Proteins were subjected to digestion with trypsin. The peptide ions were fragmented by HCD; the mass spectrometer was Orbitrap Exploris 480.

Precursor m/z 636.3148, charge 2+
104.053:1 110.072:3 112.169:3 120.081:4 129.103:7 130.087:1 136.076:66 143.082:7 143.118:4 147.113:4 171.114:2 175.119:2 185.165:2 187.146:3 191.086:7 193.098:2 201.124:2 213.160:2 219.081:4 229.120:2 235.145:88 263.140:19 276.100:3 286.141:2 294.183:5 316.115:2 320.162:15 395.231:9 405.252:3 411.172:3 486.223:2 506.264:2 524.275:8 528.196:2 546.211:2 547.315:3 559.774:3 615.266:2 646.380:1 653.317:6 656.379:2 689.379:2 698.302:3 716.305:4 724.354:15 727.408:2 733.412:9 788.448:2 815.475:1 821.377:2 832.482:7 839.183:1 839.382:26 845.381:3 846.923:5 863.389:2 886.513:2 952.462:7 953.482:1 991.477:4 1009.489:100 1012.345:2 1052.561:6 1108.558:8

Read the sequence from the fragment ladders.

Precursor: m/z 636.3148; charge: 2+; neutral mass: 1270.615 Da.

Beginning at water plus a proton (19.018), read the y ions from the C-terminus:
y1 147.113: +128.095 = K
y2 294.183: +147.070 = F
y3 395.231: +101.048 = T
y4 524.275: +129.044 = E
y5 653.317: +129.042 = E
y6 724.354: +71.037 = A
y7 839.382: +115.028 = D
y8 952.462: +113.080 = L/I
y9 1009.489: +57.027 = G
y10 1108.558: +99.069 = V
What is left from the last y ion to MH+: 163.06 = Y

Here is the b series, read from the N-terminus and starting from a proton (1.007):
b2 263.140: +262.133 = a mass that would fit V + Y
b3 320.162: +57.022 = G

Match: YVGLDAEETFK, calculated mass 1270.608 Da. The ladders do not distinguish L from I.

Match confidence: almost certain
Labelled peaks: 1009.489 y9; 235.145 a2; 136.076 imm(Y); 839.382 y7; 263.140 b2; 320.162 b3; 724.354 y6; 395.231 y3; 1108.558 y10; 524.275 y4; 129.103 y1-H2O; 952.462 y8; 653.317 y5; 294.183 y2; 147.113 y1; 991.477 y9-H2O; 120.081 imm(F); 143.118 int. GL-CO; 201.124 int. LD-CO; 171.114 int. GL; 506.264 y4-H2O; 286.141 int. GLD; 316.115 int. DAE; 229.120 int. LD; 821.377 y7-H2O; 130.087 y1-NH3